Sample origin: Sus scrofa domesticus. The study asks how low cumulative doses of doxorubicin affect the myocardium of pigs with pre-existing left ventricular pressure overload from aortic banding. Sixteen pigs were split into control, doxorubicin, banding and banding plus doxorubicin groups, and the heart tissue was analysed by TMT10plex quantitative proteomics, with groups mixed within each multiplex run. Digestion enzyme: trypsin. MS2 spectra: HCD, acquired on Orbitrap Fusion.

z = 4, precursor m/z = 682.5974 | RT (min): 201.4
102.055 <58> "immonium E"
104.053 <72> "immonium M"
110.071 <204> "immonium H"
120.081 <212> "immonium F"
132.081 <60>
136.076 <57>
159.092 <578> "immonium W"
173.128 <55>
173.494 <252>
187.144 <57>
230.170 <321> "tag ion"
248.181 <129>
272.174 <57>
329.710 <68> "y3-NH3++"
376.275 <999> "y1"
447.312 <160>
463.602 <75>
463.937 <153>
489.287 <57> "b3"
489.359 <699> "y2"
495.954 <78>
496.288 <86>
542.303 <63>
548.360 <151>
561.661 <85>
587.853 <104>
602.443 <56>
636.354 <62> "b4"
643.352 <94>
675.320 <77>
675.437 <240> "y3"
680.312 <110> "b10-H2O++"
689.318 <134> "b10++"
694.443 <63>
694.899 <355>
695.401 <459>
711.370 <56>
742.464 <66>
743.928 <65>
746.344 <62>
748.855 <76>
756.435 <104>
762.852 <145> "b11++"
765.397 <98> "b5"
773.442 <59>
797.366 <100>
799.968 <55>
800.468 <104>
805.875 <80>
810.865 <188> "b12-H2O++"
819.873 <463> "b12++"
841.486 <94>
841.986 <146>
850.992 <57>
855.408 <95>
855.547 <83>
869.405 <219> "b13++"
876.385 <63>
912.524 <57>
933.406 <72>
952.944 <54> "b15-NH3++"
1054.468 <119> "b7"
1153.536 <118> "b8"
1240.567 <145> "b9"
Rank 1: (tmt)-TASFEC(cam)EVSHFNVPSMWLK(tmt)
Confidence: confident, 99%
Monoisotopic mass: 2726.3602 Da; Precursor mass error: +0.1 ppm; Share of listed intensity explained: 56%; Bonds covered: 13 of 18; Precursor neutral mass: 2726.360 Da; Residues the ladder does not order: T1-S3, C6-E7, P14-M16